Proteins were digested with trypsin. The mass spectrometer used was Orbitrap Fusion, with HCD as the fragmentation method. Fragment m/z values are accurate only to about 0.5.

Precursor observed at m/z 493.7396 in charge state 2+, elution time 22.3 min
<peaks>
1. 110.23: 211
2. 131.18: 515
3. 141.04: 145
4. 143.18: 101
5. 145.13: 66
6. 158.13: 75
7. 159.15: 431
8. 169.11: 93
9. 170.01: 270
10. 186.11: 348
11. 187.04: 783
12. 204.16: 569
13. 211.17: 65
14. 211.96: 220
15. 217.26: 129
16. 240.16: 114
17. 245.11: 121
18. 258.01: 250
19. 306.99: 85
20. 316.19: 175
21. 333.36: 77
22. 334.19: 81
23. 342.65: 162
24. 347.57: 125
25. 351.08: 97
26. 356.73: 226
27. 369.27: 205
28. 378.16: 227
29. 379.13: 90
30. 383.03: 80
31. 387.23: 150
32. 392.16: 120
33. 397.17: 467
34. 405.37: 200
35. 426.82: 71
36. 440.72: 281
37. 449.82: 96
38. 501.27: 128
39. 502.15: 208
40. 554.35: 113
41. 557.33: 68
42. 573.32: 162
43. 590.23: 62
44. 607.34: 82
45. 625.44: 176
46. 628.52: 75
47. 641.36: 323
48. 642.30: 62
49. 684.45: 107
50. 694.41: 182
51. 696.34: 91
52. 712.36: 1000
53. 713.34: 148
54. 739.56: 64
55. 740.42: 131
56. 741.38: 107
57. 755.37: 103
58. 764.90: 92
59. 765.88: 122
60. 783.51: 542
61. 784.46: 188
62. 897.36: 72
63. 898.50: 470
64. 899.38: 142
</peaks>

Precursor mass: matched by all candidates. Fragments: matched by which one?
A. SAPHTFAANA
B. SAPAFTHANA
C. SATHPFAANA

Candidate C.

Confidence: 0.99
Labelled peaks: [(110.23, "immonium H"), (131.18, "a2"), (141.04, "b2-H2O"), (159.15, "b2"), (186.11, "y2-H2O"), (204.16, "y2"), (369.27, "a4"), (397.17, "b4"), (573.32, "y6-NH3"), (590.23, "y6"), (641.36, "b6"), (642.30, "b6 iso1"), (694.41, "b7-H2O"), (712.36, "b7"), (713.34, "b7 iso1"), (783.51, "b8"), (784.46, "b8 iso1"), (897.36, "b9")]